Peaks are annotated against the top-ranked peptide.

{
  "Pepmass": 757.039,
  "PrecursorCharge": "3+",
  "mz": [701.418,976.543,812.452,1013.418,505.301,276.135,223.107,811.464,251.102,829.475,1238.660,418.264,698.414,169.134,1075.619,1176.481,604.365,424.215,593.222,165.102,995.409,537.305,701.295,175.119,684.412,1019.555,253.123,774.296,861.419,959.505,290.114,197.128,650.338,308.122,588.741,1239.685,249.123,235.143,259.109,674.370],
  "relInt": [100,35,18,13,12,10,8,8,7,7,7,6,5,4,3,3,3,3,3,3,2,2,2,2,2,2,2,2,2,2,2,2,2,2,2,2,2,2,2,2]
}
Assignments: 418.264 -> y4, 505.301 -> y5 +S, 604.365 -> y6 +V, 701.418 -> y7 +P, 829.475 -> y8 +Q, 976.543 -> y9 +F, 1075.619 -> y10 +V, 251.102 -> b2 +YS, 774.296 -> b7, 811.464 -> y8-18, 812.452 -> y8-17, 1013.418 -> b10-18, 1176.481 -> b11-18, 223.107 -> a2, 169.134 -> internal PV-28, 197.128 -> internal PV, 276.135 -> internal FQ, 290.114 -> internal GSY-18, 308.122 -> internal GSY
Top hit: YSYSSDALGSYVFQPVSGTIK (prob. 0.99)
PTMs: none; Chemical formula: C104H153N23O34; Bonds covered: 9 of 20; Source protein: Alanine--tRNA ligase (NEMVEDRAFT_v1g189992, A7SHU9); Protein positions: 486-506; Observed mass: 2268.095 Da; Order not shown by the fragments: Y1-S2, Y3-A7, L8-Y11, G18-K21

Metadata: Sample: Nematostella vectensis. The protein sample was treated with trypsin for digestion. Analysis was carried out on Q Exactive. Where isotope peaks gave a fragment's charge, it was converted to its singly charged m/z.